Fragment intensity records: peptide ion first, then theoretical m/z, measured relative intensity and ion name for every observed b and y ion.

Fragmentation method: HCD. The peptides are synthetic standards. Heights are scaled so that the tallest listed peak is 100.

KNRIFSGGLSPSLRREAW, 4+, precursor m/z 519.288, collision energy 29
[205.097,34.35] [y1]
[276.134,3.54] [y2]
[330.203,7.23] [b5²⁺]
[373.719,4.54] [b6²⁺]
[402.230,3.28] [b7²⁺]
[507.778,19.14] [y8²⁺]
[530.799,5.40] [b10²⁺]
[551.294,25.34] [y9²⁺]
[607.836,9.83] [y10²⁺]
[611.336,11.46] [y16³⁺]
[624.018,10.32] [b17³⁺]
[636.346,20.03] [y11²⁺]
[649.350,100.00] [y17³⁺]
[664.857,46.39] [y12²⁺]
[708.373,50.39] [y13²⁺]
[781.907,12.66] [y14²⁺]

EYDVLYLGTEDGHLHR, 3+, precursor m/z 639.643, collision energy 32
[175.119,32.86] [y1]
[281.664,4.03] [y4²⁺]
[293.113,12.38] [b2]
[310.175,7.82] [y5²⁺]
[312.178,34.50] [y2]
[367.688,8.30] [y6²⁺]
[408.140,21.08] [b3]
[425.262,23.66] [y3]
[432.210,7.57] [y7²⁺]
[482.733,23.80] [y8²⁺]
[507.209,6.07] [b4]
[511.244,93.75] [y9²⁺]
[562.321,7.56] [y4]
[567.786,92.43] [y10²⁺]
[619.342,51.46] [y5]
[649.318,77.39] [y11²⁺]
[705.860,52.64] [y12²⁺]
[734.369,29.74] [y6]
[755.394,4.67] [y13²⁺]
[783.356,3.27] [b6]
[812.908,12.62] [y14²⁺]
[863.412,27.49] [y7]
[964.460,22.85] [y8]
[1021.481,100.00] [y9]
[1134.565,36.99] [y10]
[1297.628,9.23] [y11]

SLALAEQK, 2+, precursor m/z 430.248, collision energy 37
[147.113,17.26] [y1]
[201.123,100.00] [b2]
[272.160,21.55] [b3]
[275.171,47.27] [y2]
[294.671,0.68] [y5²⁺]
[404.214,16.17] [y3]
[475.251,55.13] [y4]
[588.335,25.00] [y5]
[659.372,49.63] [y6]
[772.456,0.62] [y7]

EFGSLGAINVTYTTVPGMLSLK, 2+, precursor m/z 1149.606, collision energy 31
[147.113,2.80] [y1]
[260.197,1.16] [y2]
[277.118,2.02] [b2]
[334.140,1.71] [b3]
[347.229,7.63] [y3]
[421.172,3.23] [b4]
[460.313,5.08] [y4]
[591.353,1.24] [y5]
[648.375,2.61] [y6]
[662.314,8.13] [b7]
[745.428,100.00] [y7]
[775.398,3.23] [b8]
[844.496,7.87] [y8]
[889.441,1.41] [b9]
[945.544,7.23] [y9]
[988.510,3.47] [b10]
[1046.591,10.63] [y10]
[1209.655,8.40] [y11]
[1310.702,17.30] [y12]
[1409.771,4.81] [y13]
[1523.814,12.55] [y14]
[1636.898,4.65] [y15]
[1707.935,1.55] [y16]
[1764.956,2.81] [y17]

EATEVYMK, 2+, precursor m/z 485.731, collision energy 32
[147.113,67.58] [y1]
[201.087,11.67] [b2]
[278.153,79.44] [y2]
[302.135,2.19] [b3]
[385.691,4.28] [y6²⁺]
[441.217,100.00] [y3]
[540.285,89.21] [y4]
[669.328,53.91] [y5]
[770.375,55.18] [y6]
[841.412,7.60] [y7]

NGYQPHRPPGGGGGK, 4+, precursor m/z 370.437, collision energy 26
[131.081,1.18] [y3²⁺]
[147.113,4.09] [y1]
[159.592,3.31] [y4²⁺]
[172.072,1.43] [b2]
[188.103,1.40] [y5²⁺]
[204.134,3.85] [y2]
[261.156,6.74] [y3]
[307.167,12.81] [y10³⁺]
[313.666,7.33] [y8²⁺]
[318.177,4.06] [y4]
[339.518,72.56] [y11³⁺]
[349.156,1.35] [b6²⁺]
[375.199,5.10] [y5]
[382.204,4.59] [y12³⁺]
[391.717,21.69] [y9²⁺]
[432.220,5.25] [y6]
[436.558,3.68] [y13³⁺]
[455.565,8.59] [y14³⁺]
[460.246,42.48] [y10²⁺]
[508.773,100.00] [y11²⁺]
[529.273,5.26] [y7]
[572.802,1.33] [y12²⁺]
[626.326,11.30] [y8]
[654.334,1.00] [y13²⁺]
[782.427,4.03] [y9]

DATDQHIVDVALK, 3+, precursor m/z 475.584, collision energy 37
[147.113,100.00] [y1]
[187.071,54.54] [b2]
[260.197,56.35] [y2]
[288.119,3.51] [b3]
[331.234,38.67] [y3]
[430.302,42.63] [y4]
[447.774,29.76] [y8²⁺]
[511.803,1.57] [y9²⁺]
[545.329,35.01] [y5]
[569.317,10.28] [y10²⁺]
[619.841,10.96] [y11²⁺]
[644.398,59.77] [y6]
[655.359,1.24] [y12²⁺]
[668.263,3.37] [b6]
[757.482,45.09] [y7]
[781.348,1.09] [b7]
[880.416,7.67] [b8]
[894.541,18.16] [y8]
[995.443,1.76] [b9]
[1022.599,1.20] [y9]

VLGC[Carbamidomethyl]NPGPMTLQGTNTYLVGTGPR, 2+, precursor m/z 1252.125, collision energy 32
[175.119,2.37] [y1]
[213.160,7.84] [b2]
[270.181,3.05] [b3]
[272.172,2.38] [y2]
[329.193,17.25] [y3]
[430.241,8.80] [y4]
[487.262,64.79] [y5]
[544.255,12.21] [b5]
[586.331,24.87] [y6]
[698.329,10.76] [b7]
[699.415,22.73] [y7]
[862.478,14.56] [y8]
[903.464,8.73] [y17²⁺]
[963.526,13.29] [y9]
[980.501,100.00] [y19²⁺]
[1037.523,3.26] [y20²⁺]
[1077.569,16.58] [y10]
[1178.616,13.99] [y11]
[1235.638,78.56] [y12]
[1363.696,46.31] [y13]
[1476.781,25.90] [y14]
[1577.828,22.96] [y15]
[1805.921,8.87] [y17]
[1959.996,7.77] [y19]

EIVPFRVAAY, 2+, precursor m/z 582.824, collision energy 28
[182.081,10.66] [y1]
[243.134,34.72] [b2]
[253.118,5.75] [y2]
[324.155,0.50] [y3]
[342.202,5.89] [b3]
[412.227,40.19] [y7²⁺]
[461.761,8.01] [y8²⁺]
[579.325,1.66] [y5]
[726.393,4.44] [y6]
[742.425,1.42] [b6]
[823.446,100.00] [y7]
[841.493,0.65] [b7]
[912.530,4.16] [b8]
[922.515,19.35] [y8]
[983.567,4.51] [b9]

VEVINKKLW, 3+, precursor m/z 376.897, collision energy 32
[205.097,84.86] [y1]
[229.118,100.00] [b2]
[318.181,31.20] [y2]
[328.187,8.20] [b3]
[344.711,23.25] [y5²⁺]
[401.253,48.58] [y6²⁺]
[446.276,60.64] [y3]
[450.787,22.24] [y7²⁺]
[515.308,16.27] [y8²⁺]
[574.371,42.38] [y4]
[688.414,68.41] [y5]
[801.498,37.62] [y6]